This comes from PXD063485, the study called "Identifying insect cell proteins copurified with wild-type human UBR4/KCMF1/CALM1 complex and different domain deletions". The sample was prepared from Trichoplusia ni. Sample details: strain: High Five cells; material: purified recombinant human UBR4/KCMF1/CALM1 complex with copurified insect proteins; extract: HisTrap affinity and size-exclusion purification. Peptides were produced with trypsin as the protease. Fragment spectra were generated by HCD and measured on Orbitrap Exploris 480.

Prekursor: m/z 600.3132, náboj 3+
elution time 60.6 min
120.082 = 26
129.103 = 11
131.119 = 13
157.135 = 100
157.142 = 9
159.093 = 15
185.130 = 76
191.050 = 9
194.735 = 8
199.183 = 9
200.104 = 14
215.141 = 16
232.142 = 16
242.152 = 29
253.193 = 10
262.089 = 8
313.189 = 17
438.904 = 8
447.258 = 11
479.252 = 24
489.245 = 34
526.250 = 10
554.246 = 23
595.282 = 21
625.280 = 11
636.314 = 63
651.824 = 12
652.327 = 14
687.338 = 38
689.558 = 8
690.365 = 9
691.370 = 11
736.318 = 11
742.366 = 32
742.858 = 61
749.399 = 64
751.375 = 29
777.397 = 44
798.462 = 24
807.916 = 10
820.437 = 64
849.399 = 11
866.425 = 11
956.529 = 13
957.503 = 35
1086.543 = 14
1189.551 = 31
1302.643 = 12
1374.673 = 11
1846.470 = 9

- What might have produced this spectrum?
  ALIQAICEHALFGAEGR
Est. probability: 0.99
Other possibilities: none close

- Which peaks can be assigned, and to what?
  imm F (120.082) | a2+ (157.135) | b2+ (185.130) | int QA (200.104) | y2+ (232.142) | int IQ (242.152) | int IQA (313.189) | y9++ (479.252) | y5+ (489.245) | y11++ (595.282) | y6+ (636.314) | y12++ (651.824) | y12++ M+1 (652.327) | y13++ (687.338) | y14-H2O++ (742.366) | y14-NH3++ (742.858) | y7+ (749.399) | y14++ (751.375) | y15++ (807.916) | y8+ (820.437) | y9+ (957.503) | y10+ (1086.543) | y11+ (1189.551) | y12+ (1302.643)

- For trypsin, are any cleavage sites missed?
  None.

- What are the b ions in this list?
  b2.

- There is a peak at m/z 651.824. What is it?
  The signal at m/z 651.824 corresponds to y12++, namely the last 12 residues (ICEHALFGAEGR), charge 2+.

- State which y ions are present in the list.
  y2, y5, y6, y7, y8, y9, y10, y11, y12, y13, y14 and y15.